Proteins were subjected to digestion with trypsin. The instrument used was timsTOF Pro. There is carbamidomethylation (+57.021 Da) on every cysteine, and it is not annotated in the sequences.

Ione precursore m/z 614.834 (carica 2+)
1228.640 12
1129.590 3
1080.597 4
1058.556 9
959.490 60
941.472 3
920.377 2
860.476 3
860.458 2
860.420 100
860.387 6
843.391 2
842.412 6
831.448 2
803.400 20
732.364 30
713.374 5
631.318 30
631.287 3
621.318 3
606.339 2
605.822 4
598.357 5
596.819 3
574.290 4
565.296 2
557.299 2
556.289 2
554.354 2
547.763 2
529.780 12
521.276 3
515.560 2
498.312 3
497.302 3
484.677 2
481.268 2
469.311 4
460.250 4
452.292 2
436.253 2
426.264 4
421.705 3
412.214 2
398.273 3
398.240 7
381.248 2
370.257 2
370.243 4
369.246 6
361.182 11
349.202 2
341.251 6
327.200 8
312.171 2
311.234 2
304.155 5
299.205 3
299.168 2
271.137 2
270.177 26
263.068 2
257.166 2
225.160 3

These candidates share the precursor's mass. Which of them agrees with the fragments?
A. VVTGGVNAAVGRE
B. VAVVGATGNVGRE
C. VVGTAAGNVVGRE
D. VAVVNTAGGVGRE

B = VAVVGATGNVGRE. The counts of b and y ions that match are 4 for A, 17 for B, 4 for C and 11 for D.

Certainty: 99%
Fragment ions: y3 +GRE = 361.18; y4 +V = 460.25; y5 +N = 574.29; y6 +G = 631.32; y7 +T = 732.36; y8 +A = 803.40; y9 +G = 860.42; y10 +V = 959.49; y11 +V = 1058.56; y11^2 = 529.78; y12 +A = 1129.59; y12^2 = 565.30; b3 +VAV = 270.18; b4 +V = 369.25; b5 +G = 426.26; b6 +A = 497.30; b7 +T = 598.36; y5-H2O = 556.29; y9-H2O = 842.41; y9-NH3 = 843.39; y9-H2O^2 = 421.71; y10-H2O = 941.47; y11-NH3^2 = 521.28; a4 = 341.25; a5 = 398.27; a6 = 469.31; parent-H2O^2 = 605.82; GNV internal = 271.14; AVVG internal = 327.20